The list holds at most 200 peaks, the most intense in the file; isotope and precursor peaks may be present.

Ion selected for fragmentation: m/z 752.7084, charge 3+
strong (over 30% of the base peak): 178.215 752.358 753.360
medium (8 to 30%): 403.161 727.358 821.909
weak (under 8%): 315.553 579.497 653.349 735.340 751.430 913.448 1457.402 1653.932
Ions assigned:
| m/z | ion |
|---|---|
| 727.358 | y5 |
| 913.448 | y6 |
| 403.161 | b3 |
Candidate peptides:
  (-17.03)-QYQVLK(+114.04)QNPFWWTHQR - possible, 60%

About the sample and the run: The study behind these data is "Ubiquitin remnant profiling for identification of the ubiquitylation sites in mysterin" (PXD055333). The sample was prepared from Homo sapiens. Sample details: strain: HEK293T; material: cells; genotype: mysterin RING finger and ATPase mutant (H4014N/K2426A/K2775A) overexpression; extract: K-ε-GG ubiquitin remnant peptide enrichment. Protein cleavage by trypsin. Acquisition details: instrument Orbitrap Fusion Lumos, fragmentation HCD.